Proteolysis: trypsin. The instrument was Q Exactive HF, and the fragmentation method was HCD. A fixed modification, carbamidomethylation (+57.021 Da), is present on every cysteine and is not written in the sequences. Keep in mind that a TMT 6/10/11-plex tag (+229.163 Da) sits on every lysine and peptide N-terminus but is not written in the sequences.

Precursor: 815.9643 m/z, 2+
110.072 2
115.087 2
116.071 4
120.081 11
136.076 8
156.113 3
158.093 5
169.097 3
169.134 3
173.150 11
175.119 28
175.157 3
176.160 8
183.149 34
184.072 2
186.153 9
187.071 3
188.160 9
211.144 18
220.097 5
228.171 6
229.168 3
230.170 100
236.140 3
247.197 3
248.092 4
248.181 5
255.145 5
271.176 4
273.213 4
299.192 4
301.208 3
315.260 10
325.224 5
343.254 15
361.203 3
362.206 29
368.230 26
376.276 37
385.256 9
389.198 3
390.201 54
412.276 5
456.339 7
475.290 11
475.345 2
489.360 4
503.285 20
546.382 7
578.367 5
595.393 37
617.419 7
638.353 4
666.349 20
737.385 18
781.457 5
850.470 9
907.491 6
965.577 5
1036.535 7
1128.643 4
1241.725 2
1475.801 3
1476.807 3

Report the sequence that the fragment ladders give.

Charge 2+ and m/z 815.9643 put the neutral mass of the precursor at 1629.914 Da.

y series read C-terminus first; origin at water plus a proton (19.018):
y1 175.119: +156.101 = R
y3 385.256: +210.137 = a mass that would fit L/I + P
y5 595.393: +210.137 = a mass that would fit L/I + P
y 781.457: +186.064 = a mass that would fit W, or A + D, or E + G
y 965.577: +184.120 = a mass that would fit A + L/I
y 1128.643: +163.066 = Y
y 1241.725: +113.082 = L/I
From the final y ion to the whole peptide (MH+): 389.20 = C(+57.02) with the terminal +229.16

b ladder (N-terminus first), start = proton (1.007):
b1 390.201: +389.194 = C(+57.02) with the terminal +229.16
b2 503.285: +113.084 = L/I
b3 666.349: +163.064 = Y
b4 737.385: +71.036 = A
b5 850.470: +113.085 = L/I
b6 907.491: +57.021 = G
b7 1036.535: +129.044 = E

Sequence with mass gaps: CLYALGE[210.137 Da][210.137 Da]R. Mass does not tell L from I, so L stands for either.

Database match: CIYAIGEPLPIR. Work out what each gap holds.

The gap of 210.137 is PL, calculated 210.137.
The gap of 210.137 is PI, calculated 210.137.
Whole peptide: calculated 1629.912 Da, measured 1629.914.

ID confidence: 99%
Annotation:
  230.170 intact tag
  390.201 b1
  595.393 y5
  183.149 int PL-CO
  362.206 a1
  175.119 y1
  368.230 y3-NH3
  503.285 b2
  666.349 b3
  737.385 b4
  211.144 int PL
  475.290 a2
  385.256 y3
  850.470 b5
  136.076 imm(Y)
  1036.535 b7
  907.491 b6
  578.367 y5-NH3
  158.093 y1-NH3
  965.577 y9
  781.457 y7
  1128.643 y10
  271.176 y2-NH3
  638.353 a3
  187.071 int GE
  1241.725 y11